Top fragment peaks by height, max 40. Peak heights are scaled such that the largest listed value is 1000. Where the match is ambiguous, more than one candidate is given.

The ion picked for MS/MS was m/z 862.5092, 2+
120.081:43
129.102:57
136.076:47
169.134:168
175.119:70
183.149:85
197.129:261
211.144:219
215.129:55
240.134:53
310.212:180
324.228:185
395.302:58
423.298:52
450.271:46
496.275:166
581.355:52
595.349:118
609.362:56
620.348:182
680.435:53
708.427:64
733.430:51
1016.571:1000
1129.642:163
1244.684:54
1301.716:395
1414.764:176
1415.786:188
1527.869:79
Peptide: VPLLGDIPWLGQLFR, probability 65% or VPLLGDIPWIGQLFR, probability 25%
Measured neutral mass: 1723.004 Da
What each peak is for the leading candidate: y1 (175.119) | y5 (620.348) | y6 (733.430) | y8 (1016.571) | y9 (1129.642) | y10 (1244.684) | y11 (1301.716) | y12 (1414.764) | y13 (1527.869) | b2 (197.129) | b3 (310.212) | b4 (423.298) | b6 (595.349) | b7 (708.427) | a2 (169.134) | a4 (395.302) | a7 (680.435) | int(PL-CO) (183.149) | int(PL) (211.144) | int(PLL) (324.228) | int(PLLGD) (496.275) | int(PLLGDI) (609.362) | immonium F (120.081)

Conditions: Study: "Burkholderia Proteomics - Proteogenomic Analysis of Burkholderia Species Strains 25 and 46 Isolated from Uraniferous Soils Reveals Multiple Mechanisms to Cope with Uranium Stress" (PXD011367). Source species: Burkholderia sp. H5.7(2011). The protease used was trypsin. The spectra were recorded on Q Exactive.